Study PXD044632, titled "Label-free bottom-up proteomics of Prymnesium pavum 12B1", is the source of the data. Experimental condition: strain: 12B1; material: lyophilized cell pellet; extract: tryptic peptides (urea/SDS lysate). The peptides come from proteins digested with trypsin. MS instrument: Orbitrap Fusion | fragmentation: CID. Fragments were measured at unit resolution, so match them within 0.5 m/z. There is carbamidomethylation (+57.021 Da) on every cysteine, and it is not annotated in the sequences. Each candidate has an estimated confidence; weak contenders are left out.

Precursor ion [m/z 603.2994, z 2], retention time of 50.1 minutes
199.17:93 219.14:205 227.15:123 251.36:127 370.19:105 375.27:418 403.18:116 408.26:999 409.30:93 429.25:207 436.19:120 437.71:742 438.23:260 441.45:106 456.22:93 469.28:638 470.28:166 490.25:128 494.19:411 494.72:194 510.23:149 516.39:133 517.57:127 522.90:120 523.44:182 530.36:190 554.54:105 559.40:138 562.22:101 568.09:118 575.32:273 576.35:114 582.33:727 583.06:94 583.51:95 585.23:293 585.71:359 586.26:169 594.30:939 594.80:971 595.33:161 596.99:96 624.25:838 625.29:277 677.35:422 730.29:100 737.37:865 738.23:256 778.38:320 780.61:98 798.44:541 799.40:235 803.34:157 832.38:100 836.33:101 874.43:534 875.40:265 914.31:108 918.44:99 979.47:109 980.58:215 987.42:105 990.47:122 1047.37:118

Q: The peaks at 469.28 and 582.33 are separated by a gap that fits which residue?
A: Peak-to-peak difference 113.05; matches leucine or isoleucine (L/I), residue mass 113.08.

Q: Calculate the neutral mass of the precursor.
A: 1204.584 Da, calculated as (m/z − 1.00728) × 2.

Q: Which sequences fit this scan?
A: AFIHITDTCK
Estimated confidence: secure
Could also be: none found

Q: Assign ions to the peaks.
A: y3 = 408.26, parent-H2O^2+ = 594.30, y6 = 737.37, y5 = 624.25, y7^2+ = 437.71, b5 = 582.33, b4 = 469.28, b7 = 798.44, y7 = 874.43, y8^2+ = 494.19, y5 isotope = 625.29, y7 isotope = 875.40, y6 isotope = 738.23, b7 isotope = 799.40, b2 = 219.14, b4 isotope = 470.28, y8 = 987.42, y3 isotope = 409.30

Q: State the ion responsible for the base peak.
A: Identity of m/z 408.26: y3 - the last 3 residues (TCK), charge 1+.

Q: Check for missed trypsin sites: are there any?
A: No missed cleavages.